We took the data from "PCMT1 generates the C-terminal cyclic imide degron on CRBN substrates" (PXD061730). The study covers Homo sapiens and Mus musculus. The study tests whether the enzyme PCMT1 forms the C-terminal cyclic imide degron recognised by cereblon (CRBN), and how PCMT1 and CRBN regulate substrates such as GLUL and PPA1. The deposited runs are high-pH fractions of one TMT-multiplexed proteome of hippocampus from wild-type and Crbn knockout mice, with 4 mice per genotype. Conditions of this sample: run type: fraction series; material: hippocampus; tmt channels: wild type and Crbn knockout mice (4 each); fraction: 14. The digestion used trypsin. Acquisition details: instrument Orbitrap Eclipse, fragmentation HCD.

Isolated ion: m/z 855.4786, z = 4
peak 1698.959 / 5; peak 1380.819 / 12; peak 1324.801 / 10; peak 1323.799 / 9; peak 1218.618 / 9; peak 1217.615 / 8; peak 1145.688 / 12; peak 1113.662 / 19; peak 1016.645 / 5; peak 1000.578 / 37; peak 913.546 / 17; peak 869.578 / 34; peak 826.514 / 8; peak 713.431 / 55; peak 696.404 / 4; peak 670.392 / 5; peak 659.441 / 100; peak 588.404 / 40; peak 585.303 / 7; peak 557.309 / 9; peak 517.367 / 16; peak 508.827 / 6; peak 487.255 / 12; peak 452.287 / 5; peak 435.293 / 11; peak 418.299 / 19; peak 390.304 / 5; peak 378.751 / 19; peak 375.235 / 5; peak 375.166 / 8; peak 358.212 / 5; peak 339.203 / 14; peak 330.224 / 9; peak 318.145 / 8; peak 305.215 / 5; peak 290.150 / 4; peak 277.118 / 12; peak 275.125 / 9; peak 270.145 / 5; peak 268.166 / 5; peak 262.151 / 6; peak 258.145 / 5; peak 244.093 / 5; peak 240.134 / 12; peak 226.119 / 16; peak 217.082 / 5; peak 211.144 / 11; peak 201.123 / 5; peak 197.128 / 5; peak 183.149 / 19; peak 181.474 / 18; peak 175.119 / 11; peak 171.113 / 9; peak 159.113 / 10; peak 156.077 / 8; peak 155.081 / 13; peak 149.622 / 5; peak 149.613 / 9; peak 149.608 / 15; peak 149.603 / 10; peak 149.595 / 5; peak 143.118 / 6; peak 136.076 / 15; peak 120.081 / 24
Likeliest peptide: (+304.21)-LVAAPLFELYDNAPGYGPIISSLPQLLSR, 99%
PTMs: a TMTpro tag on the N-terminus
Molecular formula: C154[13C]7H253N35[15N]2O44
Theoretical neutral mass: 3417.8873 Da
Matched intensity: 76%
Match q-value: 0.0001
Neutral mass: 3417.885 Da
Residues the ladder does not order: P5-L6, L9-Y16, P18-I19, P24-L26
Annotated peaks:
| m/z | ion |
|---|---|
| 120.081 | immonium F |
| 136.076 | immonium Y |
| 143.118 | VA-CO internal |
| 155.081 | PG internal |
| 171.113 | VA internal |
| 175.119 | y1 |
| 183.149 | PL-CO internal |
| 201.123 | IS internal |
| 211.144 | PL internal |
| 226.119 | PQ internal |
| 240.134 | AAP internal |
| 262.151 | y2 |
| 268.166 | GPI internal |
| 277.118 | FE internal |
| 305.215 | cleaved tag |
| 318.145 | PGY internal |
| 339.203 | LPQ internal |
| 358.212 | y3-NH3 |
| 375.166 | PGYG internal |
| 375.235 | y3 |
| 390.304 | a1 |
| 418.299 | b1 |
| 452.287 | LPQL internal |
| 487.255 | PLFE internal |
| 517.367 | b2 |
| 585.303 | PGYGPI internal |
| 588.404 | b3 |
| 659.441 | b4 |
| 696.404 | y6-NH3 |
| 713.431 | y6 |
| 826.514 | y7 |
| 869.578 | b6 |
| 913.546 | y8 |
| 1000.578 | y9 |
| 1016.645 | b7 |
| 1113.662 | y10 |
| 1145.688 | b8 |
| 1323.799 | y12 |
| 1324.801 | y12 isotope |
| 1380.819 | y13 |